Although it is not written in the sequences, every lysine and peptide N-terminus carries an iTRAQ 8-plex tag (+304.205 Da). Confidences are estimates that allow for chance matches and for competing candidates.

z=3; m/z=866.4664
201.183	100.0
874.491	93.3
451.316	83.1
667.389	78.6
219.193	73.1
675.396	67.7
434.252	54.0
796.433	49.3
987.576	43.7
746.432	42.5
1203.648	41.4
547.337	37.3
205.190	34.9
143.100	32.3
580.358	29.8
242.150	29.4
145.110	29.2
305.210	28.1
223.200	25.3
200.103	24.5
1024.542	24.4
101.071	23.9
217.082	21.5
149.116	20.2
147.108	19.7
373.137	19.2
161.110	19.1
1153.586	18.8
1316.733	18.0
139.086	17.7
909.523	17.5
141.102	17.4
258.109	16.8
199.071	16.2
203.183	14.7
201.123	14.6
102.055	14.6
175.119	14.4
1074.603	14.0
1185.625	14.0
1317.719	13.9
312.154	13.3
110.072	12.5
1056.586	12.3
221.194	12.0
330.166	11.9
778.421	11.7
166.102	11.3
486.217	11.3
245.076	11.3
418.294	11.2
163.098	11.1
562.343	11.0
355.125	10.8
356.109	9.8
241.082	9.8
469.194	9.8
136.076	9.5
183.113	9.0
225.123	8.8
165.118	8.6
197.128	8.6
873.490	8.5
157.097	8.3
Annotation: 101.071 is Imm-Q, 102.055 is Imm-E, 183.113 is int. LS-H2O, 199.071 is int. SE-H2O, 200.103 is int. QA, 201.123 is int. LS, 217.082 is int. SE, 242.150 is int. LQ, 245.076 is int. ED, 258.109 is int. QE, 305.210 is tag ion, 312.154 is int. LSE-H2O, 330.166 is int. LSE, 355.125 is int. QED-H2O, 373.137 is int. QED, 434.252 is b1, 451.316 is y1, 486.217 is int. LQED, 547.337 is b2, 562.343 is y2-H2O, 580.358 is y2, 667.389 is y3, 675.396 is b3, 746.432 is b4, 778.421 is y4-H2O, 796.433 is y4, 874.491 is b5, 909.523 is y5, 987.576 is b6, 1024.542 is y6, 1056.586 is b7-H2O, 1074.603 is b7, 1153.586 is y7, 1203.648 is b8, 1316.733 is b9
Putative IDs:
1) ELQAQLSELQEDLESEK (confidence 0.99)
Theoretical neutral mass: 2596.3693 Da; Mass error: +3.1 ppm; Matched intensity: 64%; Bonds covered: 16 of 16; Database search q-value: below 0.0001; Neutral mass: 2596.377 Da; Residues the ladder does not order: none

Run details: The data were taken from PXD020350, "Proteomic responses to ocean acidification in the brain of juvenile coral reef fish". Organism of origin: Acanthochromis polyacanthus. The sample: material: whole brain; time: juvenile, 5 weeks old; extract: protein, tryptic peptides, SCX fractionated; mixed channels: control and elevated CO2 (short-term, long-term, inter-generational) for sensitive and tolerant parental phenotypes. The proteins had been digested by trypsin. Which instrument? Q Exactive HF.